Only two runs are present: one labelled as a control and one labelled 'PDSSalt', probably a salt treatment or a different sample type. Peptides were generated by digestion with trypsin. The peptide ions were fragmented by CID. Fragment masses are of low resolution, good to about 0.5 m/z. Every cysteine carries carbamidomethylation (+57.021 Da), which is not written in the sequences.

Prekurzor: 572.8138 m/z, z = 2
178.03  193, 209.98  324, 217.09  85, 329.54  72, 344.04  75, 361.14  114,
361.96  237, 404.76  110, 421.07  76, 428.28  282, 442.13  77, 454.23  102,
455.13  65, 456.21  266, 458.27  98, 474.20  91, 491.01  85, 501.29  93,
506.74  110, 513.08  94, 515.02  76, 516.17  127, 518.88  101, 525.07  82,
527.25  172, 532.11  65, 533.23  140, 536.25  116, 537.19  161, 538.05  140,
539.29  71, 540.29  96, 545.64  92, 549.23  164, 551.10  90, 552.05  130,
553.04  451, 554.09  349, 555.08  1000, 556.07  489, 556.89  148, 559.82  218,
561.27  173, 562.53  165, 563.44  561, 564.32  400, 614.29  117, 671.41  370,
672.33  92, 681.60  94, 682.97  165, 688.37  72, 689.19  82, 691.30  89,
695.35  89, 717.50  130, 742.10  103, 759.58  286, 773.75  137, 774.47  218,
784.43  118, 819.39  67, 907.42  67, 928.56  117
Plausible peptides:
  SEGSLGSVPALK 99%
Mods: none
Chemical formula: C49H85N13O18
Monoisotopic mass: 1143.6136 Da
Error: -0.4 ppm
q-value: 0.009
Measured neutral mass: 1143.613 Da
Stretches of unproven order: S1-E2, G3-S4, P9-K12
Peak annotations:
  428.28 y4
  527.25 y5
  614.29 y6
  671.41 y7
  784.43 y8
  928.56 y10
  217.09 b2
  361.14 b4
  474.20 b5
  717.50 b8
  344.04 b4-NH3
  456.21 b5-H2O
  563.44 p-H2O++
  672.33 y7 isotope